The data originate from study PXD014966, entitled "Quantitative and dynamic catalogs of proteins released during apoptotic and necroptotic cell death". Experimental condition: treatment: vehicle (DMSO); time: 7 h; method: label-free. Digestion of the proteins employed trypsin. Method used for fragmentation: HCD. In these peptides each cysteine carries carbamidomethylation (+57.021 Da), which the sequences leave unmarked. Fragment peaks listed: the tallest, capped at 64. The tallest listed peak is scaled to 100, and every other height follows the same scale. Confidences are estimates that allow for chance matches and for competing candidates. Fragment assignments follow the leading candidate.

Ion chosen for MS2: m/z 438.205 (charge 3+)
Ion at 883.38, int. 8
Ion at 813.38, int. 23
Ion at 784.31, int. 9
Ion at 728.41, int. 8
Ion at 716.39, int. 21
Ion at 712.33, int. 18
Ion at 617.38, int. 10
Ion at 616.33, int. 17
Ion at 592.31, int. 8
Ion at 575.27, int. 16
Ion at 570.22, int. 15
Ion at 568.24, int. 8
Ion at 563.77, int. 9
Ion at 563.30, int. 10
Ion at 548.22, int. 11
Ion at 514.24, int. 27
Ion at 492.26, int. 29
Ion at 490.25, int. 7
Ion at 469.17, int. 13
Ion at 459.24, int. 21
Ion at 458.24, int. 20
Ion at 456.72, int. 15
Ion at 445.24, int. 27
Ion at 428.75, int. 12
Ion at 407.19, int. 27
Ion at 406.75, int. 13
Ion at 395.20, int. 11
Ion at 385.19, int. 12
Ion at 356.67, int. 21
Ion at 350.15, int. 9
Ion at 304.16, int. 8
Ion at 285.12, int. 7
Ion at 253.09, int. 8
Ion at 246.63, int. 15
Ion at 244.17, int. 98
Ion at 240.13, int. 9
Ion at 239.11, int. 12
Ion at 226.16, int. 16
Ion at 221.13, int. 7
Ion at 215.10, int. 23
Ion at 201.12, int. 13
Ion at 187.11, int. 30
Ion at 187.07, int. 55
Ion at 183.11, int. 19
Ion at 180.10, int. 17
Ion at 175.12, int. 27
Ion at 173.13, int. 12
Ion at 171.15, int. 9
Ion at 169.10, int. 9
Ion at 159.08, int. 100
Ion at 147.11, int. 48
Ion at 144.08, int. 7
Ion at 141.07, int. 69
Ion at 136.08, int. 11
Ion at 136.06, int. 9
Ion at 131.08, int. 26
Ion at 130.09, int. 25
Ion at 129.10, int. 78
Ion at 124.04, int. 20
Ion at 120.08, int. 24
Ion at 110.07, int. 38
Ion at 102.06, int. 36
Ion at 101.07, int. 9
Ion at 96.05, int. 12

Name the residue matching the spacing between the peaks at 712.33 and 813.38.
Gap: 101.05 | Match: threonine (T) | Residue mass: 101.05

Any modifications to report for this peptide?
Modifications to report: none.

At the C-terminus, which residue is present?
K (lysine).

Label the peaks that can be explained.
y1 at 147.11, y2 at 244.17, y3^2 at 187.11, y5 at 575.27, y6 at 712.33, y6^2 at 356.67, y7 at 813.38, y7^2 at 407.19, y8^2 at 456.72, y9^2 at 514.24, y10^2 at 563.77, b2 at 187.07, y1-H2O at 129.10, y1-NH3 at 130.09, y2-H2O at 226.16, a2 at 159.08, internal VT-CO at 173.13, internal VT-H2O at 183.11, internal VT at 201.12, internal VD at 215.10, internal TH at 239.11, internal HD at 253.09, internal HDSE at 469.17, E immonium at 102.06, H immonium at 110.07

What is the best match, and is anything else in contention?
GEVDVTHDSEPK (99%)

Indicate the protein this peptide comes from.
Nucleotide triphosphate diphosphatase NUDT15 (NUDT15, Q9NV35), residues 99 to 110.

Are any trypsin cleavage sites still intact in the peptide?
None were missed.

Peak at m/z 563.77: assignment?
m/z 563.77 is labelled y10^2, which refers to the last 10 residues (VDVTHDSEPK), charge 2+.